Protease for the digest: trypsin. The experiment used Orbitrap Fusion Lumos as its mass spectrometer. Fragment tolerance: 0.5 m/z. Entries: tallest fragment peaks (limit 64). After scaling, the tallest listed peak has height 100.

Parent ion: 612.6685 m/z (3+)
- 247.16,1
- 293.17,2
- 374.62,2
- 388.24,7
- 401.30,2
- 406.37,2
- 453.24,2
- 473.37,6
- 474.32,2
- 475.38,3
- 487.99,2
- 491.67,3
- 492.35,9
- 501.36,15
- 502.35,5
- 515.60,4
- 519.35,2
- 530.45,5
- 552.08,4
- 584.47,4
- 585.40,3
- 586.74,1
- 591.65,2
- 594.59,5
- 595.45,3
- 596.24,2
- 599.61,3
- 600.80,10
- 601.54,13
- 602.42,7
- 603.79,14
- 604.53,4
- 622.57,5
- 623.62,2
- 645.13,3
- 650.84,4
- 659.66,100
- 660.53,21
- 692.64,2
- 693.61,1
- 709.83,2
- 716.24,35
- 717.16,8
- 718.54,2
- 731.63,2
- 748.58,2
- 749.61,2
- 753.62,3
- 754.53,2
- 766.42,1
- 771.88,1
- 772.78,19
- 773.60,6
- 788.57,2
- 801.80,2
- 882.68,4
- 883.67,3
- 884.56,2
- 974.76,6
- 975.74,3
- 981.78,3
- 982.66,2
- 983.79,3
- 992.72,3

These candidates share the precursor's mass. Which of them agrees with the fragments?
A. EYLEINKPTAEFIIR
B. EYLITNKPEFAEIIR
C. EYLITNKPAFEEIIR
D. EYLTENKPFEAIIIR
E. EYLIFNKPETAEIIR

The peptide is EYLITNKPEFAEIIR (B).

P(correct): 0.99
Annotation:
388.24	b3-H2O
487.99	y8++
501.36	b4-H2O
502.35	b4-H2O iso1
519.35	b4
530.45	y4
552.08	y9++
584.47	y5-NH3
600.80	y10-NH3++
601.54	y5
659.66	y11++
716.24	y12++
718.54	b12++
748.58	y6
772.78	y13++
974.76	y8
975.74	y8 iso1